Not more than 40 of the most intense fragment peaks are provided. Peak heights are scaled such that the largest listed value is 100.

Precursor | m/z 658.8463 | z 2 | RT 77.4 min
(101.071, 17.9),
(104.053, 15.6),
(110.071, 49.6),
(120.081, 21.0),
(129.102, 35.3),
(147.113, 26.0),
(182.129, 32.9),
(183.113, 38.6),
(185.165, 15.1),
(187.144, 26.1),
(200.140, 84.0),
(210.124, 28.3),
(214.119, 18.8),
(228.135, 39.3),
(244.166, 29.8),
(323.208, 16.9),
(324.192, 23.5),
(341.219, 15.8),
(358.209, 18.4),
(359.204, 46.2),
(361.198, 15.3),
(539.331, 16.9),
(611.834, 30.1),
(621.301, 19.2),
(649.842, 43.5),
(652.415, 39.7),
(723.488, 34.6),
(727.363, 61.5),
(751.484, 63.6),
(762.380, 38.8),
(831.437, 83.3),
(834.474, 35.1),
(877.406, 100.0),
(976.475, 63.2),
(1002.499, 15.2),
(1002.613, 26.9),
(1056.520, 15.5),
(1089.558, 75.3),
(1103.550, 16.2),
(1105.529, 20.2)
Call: QVLVDFQENPK
Confidence in the match: 0.99
Molecular formula: C59H93N15O19
Monoisotopic mass: 1315.6772 Da
Share of listed intensity explained: 48%
Cleavages seen: 7 of 10
Measured neutral mass: 1315.678 Da
Residues the ladder does not order: Q1-V2, F6-E8
Peak labels:
101.07,a_1
120.08,imm F
129.10,y_1-H2O
147.11,y_1
200.14,a_2
210.12,b_2-H2O
228.14,b_2
244.17,y_2
323.21,b_3-H2O
324.19,b_3-NH3
341.22,b_3
358.21,y_3
649.84,parent-H2O++
762.38,y_6
877.41,y_7
976.48,y_8
1089.56,y_9

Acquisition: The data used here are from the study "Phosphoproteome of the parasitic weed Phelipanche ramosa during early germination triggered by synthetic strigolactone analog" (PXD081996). Phenol protein extraction with phosphatase inhibitors, SP3 trypsin digestion, TiO2 phosphopeptide enrichment; nanoLC (PepMap Neo C18, 120 min gradient) on Orbitrap Exploris 240, data-dependent HCD, label-free. Protease: trypsin. Spectra were recorded on Orbitrap Exploris 240 using HCD fragmentation.